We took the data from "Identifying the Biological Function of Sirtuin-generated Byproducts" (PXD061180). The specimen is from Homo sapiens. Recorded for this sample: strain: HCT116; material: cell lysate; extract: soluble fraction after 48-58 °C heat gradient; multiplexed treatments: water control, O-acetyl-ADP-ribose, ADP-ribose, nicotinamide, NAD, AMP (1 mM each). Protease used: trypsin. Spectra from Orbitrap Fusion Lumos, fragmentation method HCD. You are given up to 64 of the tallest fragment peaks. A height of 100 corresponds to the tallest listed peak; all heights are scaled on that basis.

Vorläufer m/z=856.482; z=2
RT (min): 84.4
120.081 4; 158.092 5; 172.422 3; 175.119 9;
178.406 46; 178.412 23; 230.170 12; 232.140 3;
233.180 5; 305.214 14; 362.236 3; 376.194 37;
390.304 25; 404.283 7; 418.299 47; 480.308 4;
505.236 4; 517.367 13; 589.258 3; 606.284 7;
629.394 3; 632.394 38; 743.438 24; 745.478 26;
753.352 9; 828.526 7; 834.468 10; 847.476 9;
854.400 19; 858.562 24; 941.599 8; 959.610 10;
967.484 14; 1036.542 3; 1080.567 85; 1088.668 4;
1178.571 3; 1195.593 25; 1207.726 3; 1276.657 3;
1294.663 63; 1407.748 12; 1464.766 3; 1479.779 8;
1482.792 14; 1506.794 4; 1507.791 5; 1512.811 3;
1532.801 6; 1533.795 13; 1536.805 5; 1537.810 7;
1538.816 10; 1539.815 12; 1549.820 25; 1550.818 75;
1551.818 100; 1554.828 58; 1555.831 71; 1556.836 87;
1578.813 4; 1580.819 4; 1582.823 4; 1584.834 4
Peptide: (+304.21)-IVDLITFTEGSGR, 99%
Modified residues: a TMTpro tag on the N-terminus; Chemical formula: C70[13C]7H127N17[15N]2O24; Intensity explained: 43%; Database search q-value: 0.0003; Organism: Homo sapiens; Precursor neutral mass: 1710.949 Da; Peptide ends: one end was not made by the enzyme; Order not shown by the fragments: G10-S11
Explained peaks: 120.08 = immonium F, 158.09 = y1-NH3, 175.12 = y1, 232.14 = y2, 305.21 = intact tag, 376.19 = y4, 390.30 = a1, 418.30 = b1, 505.24 = y5, 517.37 = b2, 589.26 = y6-NH3, 606.28 = y6, 632.39 = b3, 745.48 = b4, 753.35 = y7, 847.48 = parent-H2O^2, 854.40 = y8, 858.56 = b5, 941.60 = b6-H2O, 959.61 = b6, 967.48 = y9, 1080.57 = y10, 1088.67 = b7-H2O, 1178.57 = y11-NH3, 1195.59 = y11, 1207.73 = b8, 1276.66 = y12-H2O, 1294.66 = y12